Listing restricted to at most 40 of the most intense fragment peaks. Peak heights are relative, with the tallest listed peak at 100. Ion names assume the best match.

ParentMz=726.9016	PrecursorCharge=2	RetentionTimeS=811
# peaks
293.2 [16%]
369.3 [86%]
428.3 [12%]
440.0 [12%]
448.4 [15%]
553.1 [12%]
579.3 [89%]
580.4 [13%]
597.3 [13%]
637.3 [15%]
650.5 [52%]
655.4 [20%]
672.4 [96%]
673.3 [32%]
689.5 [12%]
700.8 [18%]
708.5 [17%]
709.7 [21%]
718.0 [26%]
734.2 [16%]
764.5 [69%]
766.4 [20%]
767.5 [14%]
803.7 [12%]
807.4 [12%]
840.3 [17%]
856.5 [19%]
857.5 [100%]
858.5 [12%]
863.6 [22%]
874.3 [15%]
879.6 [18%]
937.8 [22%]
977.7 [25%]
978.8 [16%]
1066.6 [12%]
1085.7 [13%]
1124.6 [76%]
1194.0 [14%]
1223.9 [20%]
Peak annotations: y3 (369.3) | y5 (579.3) | y6 (650.5) | y7 (764.5) | y8 (863.6) | y9 (977.7) | y10 (1124.6) | y11 (1223.9) | b6 (689.5) | b8 (874.3) | b6-NH3 (672.4) | b8-H2O (856.5) | b8-NH3 (857.5) | b10-H2O (1066.6) | a4 (448.4) | p-H2O 2+ (718.0) | y5 isotope (580.4) | b6-NH3 isotope (673.3) | b8-NH3 isotope (858.5) | y9 isotope (978.8)
Match: QTVFNVNAPLPPR (prob. 0.99)
Modified residues: none
Chemical formula: C66H105N19O18
Calculated mass: 1451.7885 Da
Protein match: Caprin family member 2 (Caprin2, A0ABK0M449)
Location: 756-768
Species: Rattus norvegicus
Neutral mass: 1451.789 Da
Termini: one end was not made by the enzyme
Order not shown by the fragments: Q1-T2, P9-L10, P11-R13

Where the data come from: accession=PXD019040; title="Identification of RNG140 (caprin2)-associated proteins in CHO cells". The sample was obtained from Rattus norvegicus. Anti-GFP agarose immunoprecipitation from cell lysates, PBS washes, SDS-PAGE with Coomassie staining, excision of gel slices, in-gel trypsin digestion, LC-MS/MS on an LTQ Orbitrap Elite. The sample: strain: CHO; material: cells; genotype: stable expression of RNG140-GFP; treatment: anti-GFP immunoprecipitation; extract: immunoprecipitate, in-gel trypsin digest. Digestion protease: trypsin. Data were collected on LTQ Orbitrap Elite. Expect fragment mass errors of up to 0.5 m/z.